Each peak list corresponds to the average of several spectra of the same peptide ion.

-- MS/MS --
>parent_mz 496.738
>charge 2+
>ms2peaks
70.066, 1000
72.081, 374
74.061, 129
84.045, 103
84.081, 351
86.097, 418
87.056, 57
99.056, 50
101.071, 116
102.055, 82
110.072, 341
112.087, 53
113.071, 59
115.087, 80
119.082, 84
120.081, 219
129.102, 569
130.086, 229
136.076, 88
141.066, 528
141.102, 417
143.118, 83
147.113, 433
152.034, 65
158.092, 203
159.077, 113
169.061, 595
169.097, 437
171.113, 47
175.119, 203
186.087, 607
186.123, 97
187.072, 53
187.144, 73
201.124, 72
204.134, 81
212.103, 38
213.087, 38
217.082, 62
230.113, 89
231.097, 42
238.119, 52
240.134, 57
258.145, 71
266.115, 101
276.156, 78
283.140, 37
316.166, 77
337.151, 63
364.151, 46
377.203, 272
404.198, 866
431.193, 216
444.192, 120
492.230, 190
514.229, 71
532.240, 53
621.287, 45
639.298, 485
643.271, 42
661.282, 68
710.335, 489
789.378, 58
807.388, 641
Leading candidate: ANPAFDTEK
Match probability: 99%
Close rivals: n/a
Mods: none; Formula: C43H65N11O16; Theoretical neutral mass: 991.4611 Da; Protein: Uncharacterized protein YjgR (yjgR, P39342); Residues: 343-351; Order not fixed by the main ion series: A1-N2
Fragment assignments: y1 = 147.113 | y2 = 276.156 | y3 = 377.203 | y4 = 492.230 | y5 = 639.298 | y6 = 710.335 | y7 = 807.388 | y7^2+ = 404.198 | b2 = 186.087 | b3 = 283.140 | y1-H2O = 129.102 | y1-NH3 = 130.086 | y2-H2O = 258.145 | y5-H2O = 621.287 | y7-H2O = 789.378 | b2-NH3 = 169.061 | b3-NH3 = 266.115 | b4-NH3 = 337.151 | a2 = 158.092 | int. PA-CO = 141.102 | int. PA = 169.097 | int. NP = 212.103 | int. TE-H2O = 213.087 | int. DT = 217.082 | int. TE = 231.097 | int. PAF = 316.166 | int. FDT = 364.151 | int. PAFD = 431.193 | int. PAFDT = 532.240 | int. PAFDTE = 661.282 | immonium P = 70.066 | immonium T = 74.061 | immonium E-H2O = 84.045 | immonium K-NH3 = 84.081 | immonium N = 87.056 | immonium E = 102.055 | immonium F = 120.081

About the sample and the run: This one is from Escherichia coli. Precursors were fragmented using HCD.